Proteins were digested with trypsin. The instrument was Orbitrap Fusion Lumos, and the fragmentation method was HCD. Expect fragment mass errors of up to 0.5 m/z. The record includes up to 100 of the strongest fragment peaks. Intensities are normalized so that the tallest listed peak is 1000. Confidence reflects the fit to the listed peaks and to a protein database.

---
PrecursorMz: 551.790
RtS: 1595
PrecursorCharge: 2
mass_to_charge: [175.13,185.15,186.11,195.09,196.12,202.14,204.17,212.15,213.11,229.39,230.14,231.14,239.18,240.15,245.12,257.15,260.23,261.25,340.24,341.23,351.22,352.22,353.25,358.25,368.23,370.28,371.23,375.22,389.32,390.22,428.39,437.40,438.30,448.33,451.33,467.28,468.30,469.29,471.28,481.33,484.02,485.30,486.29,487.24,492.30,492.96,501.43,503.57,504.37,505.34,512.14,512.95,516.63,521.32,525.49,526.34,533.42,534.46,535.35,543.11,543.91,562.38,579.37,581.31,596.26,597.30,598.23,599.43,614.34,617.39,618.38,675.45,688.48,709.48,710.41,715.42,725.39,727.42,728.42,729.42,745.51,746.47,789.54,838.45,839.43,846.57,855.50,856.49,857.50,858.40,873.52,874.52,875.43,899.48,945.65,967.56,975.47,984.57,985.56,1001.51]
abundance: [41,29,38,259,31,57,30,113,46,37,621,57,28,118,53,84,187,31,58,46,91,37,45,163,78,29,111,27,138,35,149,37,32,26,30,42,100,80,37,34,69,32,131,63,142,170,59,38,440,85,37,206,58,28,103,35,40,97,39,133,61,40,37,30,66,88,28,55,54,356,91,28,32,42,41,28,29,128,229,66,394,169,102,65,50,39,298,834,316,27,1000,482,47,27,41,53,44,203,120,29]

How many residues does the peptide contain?
Length: 9 residues.

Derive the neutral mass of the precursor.
1101.565 Da, from (m/z − 1.00728) × 2.

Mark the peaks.
260.23 y_2, 389.32 y_3, 504.37 y_4, 617.39 y_5, 745.51 y_6, 873.52 y_7, 1001.51 y_8, 230.14 b_2, 358.25 b_3, 486.29 b_4, 371.23 y_3-H2O, 727.42 y_6-H2O, 728.42 y_6-NH3, 855.50 y_7-H2O, 856.49 y_7-NH3, 428.39 y_7-H2O 2+, 984.57 y_8-NH3, 212.15 b_2-H2O, 340.24 b_3-H2O, 468.30 b_4-H2O, 581.31 b_5-H2O, 202.14 a_2, 543.11 prec-H2O 2+, 390.22 y_3 iso1, 505.34 y_4 iso1, 618.38 y_5 iso1, 729.42 y_6-NH3 iso1, 746.47 y_6 iso1, 857.50 y_7-NH3 iso1, 874.52 y_7 iso1, 985.56 y_8-NH3 iso1

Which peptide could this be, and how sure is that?
#1 TQQQLDELK | 99%

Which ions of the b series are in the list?
b2, b3 and b4.